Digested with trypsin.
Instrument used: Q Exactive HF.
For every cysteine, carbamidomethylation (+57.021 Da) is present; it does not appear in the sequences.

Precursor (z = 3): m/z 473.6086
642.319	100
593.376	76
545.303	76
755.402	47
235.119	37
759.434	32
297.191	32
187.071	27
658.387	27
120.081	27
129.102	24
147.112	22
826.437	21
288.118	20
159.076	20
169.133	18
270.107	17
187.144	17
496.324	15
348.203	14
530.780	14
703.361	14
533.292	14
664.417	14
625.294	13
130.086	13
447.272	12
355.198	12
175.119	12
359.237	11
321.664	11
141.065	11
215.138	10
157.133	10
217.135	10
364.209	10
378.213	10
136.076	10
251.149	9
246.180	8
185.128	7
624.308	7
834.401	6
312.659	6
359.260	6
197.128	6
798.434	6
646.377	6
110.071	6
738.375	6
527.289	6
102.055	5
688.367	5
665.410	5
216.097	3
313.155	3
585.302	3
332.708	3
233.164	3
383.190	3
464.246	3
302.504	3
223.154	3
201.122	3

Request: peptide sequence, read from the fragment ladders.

Precursor: m/z 473.6086; charge: 3+; neutral mass: 1417.804 Da.

With water plus a proton (19.018) as the starting point, the y ladder from the C-terminus reads:
y1 147.112: +128.094 = K
y2 246.180: +99.068 = V
y3 359.260: +113.080 = L/I
y4 496.324: +137.064 = H
y5 593.376: +97.052 = P
y6 664.417: +71.041 = A
Step from the last y ion to MH+: 754.39 = residues not identified by this step

b-ion series, N-terminus onward, starting at 1.007 (a proton):
b 527.289: +526.282 = residues not identified by this step
b 642.319: +115.030 = D
b 755.402: +113.083 = L/I
b 826.437: +71.035 = A

These steps get as far as [gap 526.282]DLAPHLVK, leaving the gaps open. Read L as L or I.

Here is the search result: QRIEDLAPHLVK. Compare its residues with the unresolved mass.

526.282: QRIE, 526.286 by calculation
The peptide's calculated mass is 1417.804 Da.

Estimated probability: 99%
Fragment annotation:
102.055 → Imm-E
110.071 → Imm-H
129.102 → y1-H2O
130.086 → y1-NH3
147.112 → y1
157.133 → internal LA-CO
185.128 → internal LA
223.154 → internal HL-CO
235.119 → internal PH
246.180 → y2
251.149 → internal HL
297.191 → y5 2+
312.659 → b5-H2O 2+
313.155 → b5-NH3 2+
321.664 → b5 2+
332.708 → y6 2+
348.203 → internal PHL
359.260 → y3
447.272 → internal PHLV
496.324 → y4
527.289 → b4
530.780 → b9 2+
593.376 → y5
624.308 → b5-H2O
625.294 → b5-NH3
642.319 → b5
664.417 → y6
738.375 → b6-NH3
755.402 → b6
826.437 → b7